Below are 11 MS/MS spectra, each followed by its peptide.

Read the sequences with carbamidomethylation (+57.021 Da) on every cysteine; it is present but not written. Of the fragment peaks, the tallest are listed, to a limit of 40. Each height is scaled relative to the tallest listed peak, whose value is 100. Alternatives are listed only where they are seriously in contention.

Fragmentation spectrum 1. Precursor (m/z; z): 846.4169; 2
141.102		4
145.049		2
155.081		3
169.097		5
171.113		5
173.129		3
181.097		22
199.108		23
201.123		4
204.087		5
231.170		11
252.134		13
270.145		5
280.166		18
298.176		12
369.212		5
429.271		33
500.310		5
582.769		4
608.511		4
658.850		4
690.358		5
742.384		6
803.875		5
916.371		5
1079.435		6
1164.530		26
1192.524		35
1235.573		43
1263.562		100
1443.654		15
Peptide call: GGQSDEGERYIAPTVL [90%]
Annotated peaks: 141.102 is internal AP-CO; 169.097 is internal AP; 171.113 is internal PT-CO; 173.129 is internal TV-CO; 181.097 is internal PT-H2O; 199.108 is internal PT; 201.123 is internal TV; 231.170 is y2; 252.134 is internal APT-H2O; 270.145 is internal APT; 280.166 is internal PTV-H2O; 298.176 is internal PTV; 369.212 is internal APTV; 429.271 is y4; 500.310 is y5; 916.371 is b9; 1079.435 is b10; 1164.530 is a11; 1192.524 is b11; 1235.573 is a12; 1263.562 is b12; 1443.654 is b14-H2O

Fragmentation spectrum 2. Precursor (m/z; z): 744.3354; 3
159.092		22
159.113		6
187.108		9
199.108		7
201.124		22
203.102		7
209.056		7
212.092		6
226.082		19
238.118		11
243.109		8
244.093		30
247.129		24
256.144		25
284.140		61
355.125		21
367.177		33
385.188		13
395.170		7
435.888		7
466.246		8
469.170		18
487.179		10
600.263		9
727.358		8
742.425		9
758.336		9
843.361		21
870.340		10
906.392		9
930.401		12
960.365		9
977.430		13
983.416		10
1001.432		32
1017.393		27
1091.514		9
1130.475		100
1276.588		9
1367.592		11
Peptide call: IGGDTHFDSAEPWTVQNEDL [90%]
Annotated peaks: 159.092 is imm(W); 247.129 is y2; 367.177 is internal PWT-H2O; 385.188 is internal PWT; 487.179 is internal QNED; 600.263 is y5-H2O; 843.361 is b8; 930.401 is b9; 983.416 is b10-H2O; 1001.432 is b10; 1130.475 is b11

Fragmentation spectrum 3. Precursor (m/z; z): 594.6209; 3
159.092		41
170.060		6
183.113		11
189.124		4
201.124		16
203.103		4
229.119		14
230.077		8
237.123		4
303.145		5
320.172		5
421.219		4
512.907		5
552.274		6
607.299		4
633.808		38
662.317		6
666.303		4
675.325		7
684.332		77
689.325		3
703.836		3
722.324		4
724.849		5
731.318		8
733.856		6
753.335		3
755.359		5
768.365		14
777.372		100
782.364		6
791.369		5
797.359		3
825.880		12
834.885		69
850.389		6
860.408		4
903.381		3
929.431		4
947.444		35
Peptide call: IDWTYRPPSSSRTES [99%]
Annotated peaks: 159.092 is imm(W); 201.124 is a2; 229.119 is b2; 320.172 is internal YR; 421.219 is internal TYR; 552.274 is y10(2+); 607.299 is internal WTYR; 633.808 is y11(2+); 666.303 is y6; 675.325 is y12-H2O(2+); 684.332 is y12(2+); 753.335 is y7; 768.365 is y13-H2O(2+); 777.372 is y13(2+); 825.880 is y14-H2O(2+); 834.885 is y14(2+); 850.389 is y8; 929.431 is y9-H2O; 947.444 is y9

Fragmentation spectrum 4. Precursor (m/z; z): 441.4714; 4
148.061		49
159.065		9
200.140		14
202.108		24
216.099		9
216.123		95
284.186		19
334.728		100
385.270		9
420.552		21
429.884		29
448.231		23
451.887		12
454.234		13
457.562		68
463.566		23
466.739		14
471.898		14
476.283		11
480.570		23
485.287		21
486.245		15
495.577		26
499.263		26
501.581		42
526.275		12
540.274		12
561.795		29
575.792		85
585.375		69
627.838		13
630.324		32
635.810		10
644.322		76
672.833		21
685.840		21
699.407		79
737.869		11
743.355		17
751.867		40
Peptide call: NLRDNYRFAHTNIE [99%]
Annotated peaks: 148.061 is y1; 200.140 is a2; 429.884 is b10(3+); 463.566 is b11(3+); 466.739 is b7(2+); 499.263 is b4; 501.581 is b12(3+); 540.274 is b8(2+); 575.792 is b9(2+); 635.810 is b10-NH3(2+); 644.322 is b10(2+); 685.840 is b11-H2O(2+); 743.355 is b12-NH3(2+); 751.867 is b12(2+)

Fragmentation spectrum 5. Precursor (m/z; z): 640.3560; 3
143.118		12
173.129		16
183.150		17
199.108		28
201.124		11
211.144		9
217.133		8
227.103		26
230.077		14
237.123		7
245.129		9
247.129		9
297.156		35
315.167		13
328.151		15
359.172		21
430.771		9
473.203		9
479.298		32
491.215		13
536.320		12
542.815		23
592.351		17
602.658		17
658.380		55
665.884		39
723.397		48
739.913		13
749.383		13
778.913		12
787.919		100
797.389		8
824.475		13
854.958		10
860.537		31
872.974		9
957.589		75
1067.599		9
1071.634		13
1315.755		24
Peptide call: IPETYPFNPPKVRFIT [90%]
Annotated peaks: 183.150 is a2; 211.144 is b2; 328.151 is internal PET; 359.172 is internal PFN; 430.771 is y7(2+); 479.298 is y8(2+); 491.215 is internal PETY; 536.320 is y4; 602.658 is y15(3+); 658.380 is y11(2+); 739.913 is y12(2+); 854.958 is y14(2+); 860.537 is y7; 957.589 is y8; 1071.634 is y9; 1315.755 is y11

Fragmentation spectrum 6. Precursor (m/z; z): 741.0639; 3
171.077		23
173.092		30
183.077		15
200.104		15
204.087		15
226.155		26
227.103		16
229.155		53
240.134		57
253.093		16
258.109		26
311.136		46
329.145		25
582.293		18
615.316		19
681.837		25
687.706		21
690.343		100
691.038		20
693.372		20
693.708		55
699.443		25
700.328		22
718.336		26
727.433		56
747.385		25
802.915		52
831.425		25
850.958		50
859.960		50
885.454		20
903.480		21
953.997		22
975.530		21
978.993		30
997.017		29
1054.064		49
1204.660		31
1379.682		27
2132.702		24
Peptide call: EAQKSSSIASFKDPKISTSLP [90%]
Annotated peaks: 173.092 is a2; 183.077 is b2-H2O; 200.104 is internal AQ; 226.155 is internal PK; 229.155 is y2; 311.136 is b3-H2O; 329.145 is b3; 681.837 is b13-NH3(2+); 690.343 is b13(2+); 700.328 is b7-H2O; 718.336 is b7; 727.433 is y7-H2O; 802.915 is b15(2+); 831.425 is b8; 997.017 is b19(2+); 1379.682 is b13

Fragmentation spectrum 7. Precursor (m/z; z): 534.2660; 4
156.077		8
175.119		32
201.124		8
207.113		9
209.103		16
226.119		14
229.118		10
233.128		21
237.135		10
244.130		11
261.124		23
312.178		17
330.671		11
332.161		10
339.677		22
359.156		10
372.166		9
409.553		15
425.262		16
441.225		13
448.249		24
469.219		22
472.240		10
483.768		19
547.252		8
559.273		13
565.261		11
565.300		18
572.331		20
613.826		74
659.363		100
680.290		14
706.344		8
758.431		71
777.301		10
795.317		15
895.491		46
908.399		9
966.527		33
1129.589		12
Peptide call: LDKDSFSDPYAHVSFLHR [99%]
Annotated peaks: 175.119 is y1; 201.124 is a2; 209.103 is internal AH; 229.118 is b2; 233.128 is internal PY-CO; 237.135 is internal HV; 244.130 is internal DK; 261.124 is internal PY; 312.178 is y2; 332.161 is internal PYA; 359.156 is internal DKD; 372.166 is internal YAH; 409.553 is y10(3+); 425.262 is y3; 448.249 is y7(2+); 469.219 is internal PYAH; 472.240 is b4; 483.768 is y8(2+); 559.273 is b5; 565.300 is y9(2+); 572.331 is y4; 613.826 is y10(2+); 659.363 is y5; 706.344 is b6; 758.431 is y6; 895.491 is y7; 908.399 is b8; 966.527 is y8; 1129.589 is y9

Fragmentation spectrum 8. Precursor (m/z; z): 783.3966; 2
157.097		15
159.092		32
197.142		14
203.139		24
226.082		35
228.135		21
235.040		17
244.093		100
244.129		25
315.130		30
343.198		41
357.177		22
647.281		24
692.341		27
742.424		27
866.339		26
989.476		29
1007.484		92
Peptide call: DKVYWTDVINEAI [90%]
Annotated peaks: 159.092 is imm(W); 203.139 is y2; 226.082 is internal NE-H2O; 228.135 is internal IN; 244.093 is internal NE; 244.129 is b2; 315.130 is internal NEA; 343.198 is b3; 357.177 is internal INE; 692.341 is b5; 989.476 is b8-H2O; 1007.484 is b8

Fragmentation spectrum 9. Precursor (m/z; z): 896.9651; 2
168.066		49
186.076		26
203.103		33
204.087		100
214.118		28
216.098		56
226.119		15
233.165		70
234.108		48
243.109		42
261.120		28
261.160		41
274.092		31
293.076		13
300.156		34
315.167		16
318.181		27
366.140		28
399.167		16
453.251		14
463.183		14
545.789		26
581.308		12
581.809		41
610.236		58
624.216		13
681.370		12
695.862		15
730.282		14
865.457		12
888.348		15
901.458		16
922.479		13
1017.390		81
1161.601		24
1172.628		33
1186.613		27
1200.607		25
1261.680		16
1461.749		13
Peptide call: IFGYKQQGPAAVEAVNT [90%]
Annotated peaks: 216.098 is y2-H2O; 226.119 is internal GPA; 233.165 is a2; 234.108 is y2; 261.160 is b2; 300.156 is internal AVE; 315.167 is y3-H2O; 318.181 is b3; 545.789 is b10(2+); 581.308 is b11(2+); 865.457 is b7; 922.479 is b8; 1161.601 is b11

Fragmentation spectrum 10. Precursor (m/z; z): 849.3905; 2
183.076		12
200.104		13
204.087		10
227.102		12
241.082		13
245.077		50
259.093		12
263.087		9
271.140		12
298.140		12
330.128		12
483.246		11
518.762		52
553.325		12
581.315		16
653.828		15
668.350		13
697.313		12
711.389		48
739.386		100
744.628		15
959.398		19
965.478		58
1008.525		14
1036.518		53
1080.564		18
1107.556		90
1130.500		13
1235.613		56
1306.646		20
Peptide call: GPAGRAASAPEAAQAEED [99%]
Annotated peaks: 200.104 is internal AQ; 227.102 is internal PE; 241.082 is internal EE-H2O; 245.077 is y2-H2O; 259.093 is internal EE; 263.087 is y2; 271.140 is internal AAQ; 298.140 is internal APE; 330.128 is internal AEE; 483.246 is b11(2+); 518.762 is b12(2+); 553.325 is a7; 581.315 is b7; 653.828 is b15(2+); 668.350 is b8; 711.389 is a9; 739.386 is b9; 959.398 is y9; 965.478 is b11; 1008.525 is a12; 1036.518 is b12; 1107.556 is b13; 1235.613 is b14; 1306.646 is b15

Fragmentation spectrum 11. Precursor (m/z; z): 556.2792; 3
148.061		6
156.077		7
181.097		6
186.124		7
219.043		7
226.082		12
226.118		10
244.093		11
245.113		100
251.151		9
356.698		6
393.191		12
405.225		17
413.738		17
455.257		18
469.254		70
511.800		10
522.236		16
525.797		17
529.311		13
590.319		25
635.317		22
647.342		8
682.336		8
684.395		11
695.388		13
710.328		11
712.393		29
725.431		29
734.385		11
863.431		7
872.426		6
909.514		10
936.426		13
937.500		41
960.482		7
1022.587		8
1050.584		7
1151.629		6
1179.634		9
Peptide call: HLRFSAPQIENEPE [99%]
Annotated peaks: 148.061 is y1; 226.082 is internal EN-H2O; 226.118 is internal PQ; 244.093 is internal EN; 245.113 is y2; 251.151 is b2; 356.698 is b6(2+); 405.225 is b7(2+); 469.254 is b8(2+); 525.797 is b9(2+); 590.319 is b10(2+); 647.342 is b11(2+); 684.395 is a6; 712.393 is b6; 937.500 is b8; 1022.587 is a9; 1050.584 is b9; 1151.629 is a10; 1179.634 is b10

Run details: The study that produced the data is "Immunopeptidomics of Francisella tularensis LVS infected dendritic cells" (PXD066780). Digestion enzyme: none used. Note that the instrument was Q Exactive.